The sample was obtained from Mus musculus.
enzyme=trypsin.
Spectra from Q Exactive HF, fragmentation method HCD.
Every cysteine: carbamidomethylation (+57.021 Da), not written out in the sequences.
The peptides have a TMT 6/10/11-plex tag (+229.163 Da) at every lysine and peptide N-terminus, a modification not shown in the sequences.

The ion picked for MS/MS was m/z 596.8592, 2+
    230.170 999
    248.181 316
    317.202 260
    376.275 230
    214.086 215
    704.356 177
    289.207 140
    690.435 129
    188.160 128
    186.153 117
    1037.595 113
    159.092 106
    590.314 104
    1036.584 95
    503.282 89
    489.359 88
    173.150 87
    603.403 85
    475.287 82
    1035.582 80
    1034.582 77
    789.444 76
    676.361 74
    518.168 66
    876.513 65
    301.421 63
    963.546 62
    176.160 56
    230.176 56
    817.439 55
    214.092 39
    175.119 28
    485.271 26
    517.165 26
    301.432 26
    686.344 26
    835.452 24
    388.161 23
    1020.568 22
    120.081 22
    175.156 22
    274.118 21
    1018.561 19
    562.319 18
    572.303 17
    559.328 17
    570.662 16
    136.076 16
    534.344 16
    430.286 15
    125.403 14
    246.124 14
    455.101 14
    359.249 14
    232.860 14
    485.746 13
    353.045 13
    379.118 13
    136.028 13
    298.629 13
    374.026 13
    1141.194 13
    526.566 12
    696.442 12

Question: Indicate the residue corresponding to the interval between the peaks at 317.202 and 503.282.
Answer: The difference is 186.080, which corresponds to tryptophan (W), residue mass 186.079.

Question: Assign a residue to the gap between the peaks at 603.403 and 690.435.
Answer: Difference 87.032, in line with serine (S) (residue mass 87.032).

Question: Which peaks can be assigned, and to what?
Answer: y1 +K = 376.275 | y4 +LGG = 603.403 | y5 +S = 690.435 | y6 +W = 876.513 | b1 +S = 317.202 | b2 +W = 503.282 | b3 +S = 590.314 | b6 +LGG = 817.439 | y1-NH3 = 359.249 | b2-H2O = 485.271 | b3-H2O = 572.303 | a1 = 289.207 | a2 = 475.287 | a3 = 562.319 | a6 = 789.444 | imm W = 159.092 | intact tag = 230.170

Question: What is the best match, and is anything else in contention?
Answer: SWSLGGK, probability 0.85

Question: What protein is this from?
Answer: Coiled-coil domain-containing protein 62 (Ccdc62, E9PVD1), residues 451 to 457.

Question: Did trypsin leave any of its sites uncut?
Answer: Missed sites: 0.